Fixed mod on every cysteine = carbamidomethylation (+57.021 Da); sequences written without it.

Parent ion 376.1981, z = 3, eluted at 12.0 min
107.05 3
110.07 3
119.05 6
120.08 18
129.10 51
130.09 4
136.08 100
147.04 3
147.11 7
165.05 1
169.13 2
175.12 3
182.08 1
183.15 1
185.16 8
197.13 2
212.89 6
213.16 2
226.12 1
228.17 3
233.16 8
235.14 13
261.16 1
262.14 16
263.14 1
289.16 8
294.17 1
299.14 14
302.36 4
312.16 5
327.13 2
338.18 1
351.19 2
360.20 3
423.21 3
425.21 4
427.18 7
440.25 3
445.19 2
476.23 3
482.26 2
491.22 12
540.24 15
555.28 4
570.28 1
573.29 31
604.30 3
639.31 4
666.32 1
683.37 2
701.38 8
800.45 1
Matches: {"YYVKPVDDK": "99%"}
Modifications: none; Molecular formula: C53H79N11O16; Monoisotopic mass: 1125.5706 Da; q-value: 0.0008; Observed mass: 1125.572 Da
Annotated peaks: 136.08 = imm Y; 129.10 = y1-H2O; 573.29 = y5; 262.14 = y2; 299.14 = a2; 235.14 = YV-CO internal; 701.38 = y6; 427.18 = PVDD internal; 147.11 = y1; 312.16 = PVD internal; 130.09 = y1-NH3; 555.28 = y5-H2O; 228.17 = VK internal; 440.25 = KPVD internal; 476.23 = y4; 169.13 = PV-CO internal; 482.26 = y8++; 197.13 = PV internal; 351.19 = y6++; 327.13 = b2; 683.37 = y6-H2O; 263.14 = YV internal; 800.45 = y7

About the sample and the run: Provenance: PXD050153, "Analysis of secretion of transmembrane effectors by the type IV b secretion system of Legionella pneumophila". Taxon: Legionella pneumophila. Sucrose gradient membrane fractionation into 12 fractions, optional 8 M urea extraction, SDS-PAGE, in-gel trypsin/chymotrypsin digestion; Easy-nLC 1200 reversed phase 57 or 87 min gradient, Q Exactive HF data-dependent HCD. Protease used: trypsin. Peptide fragmentation: HCD.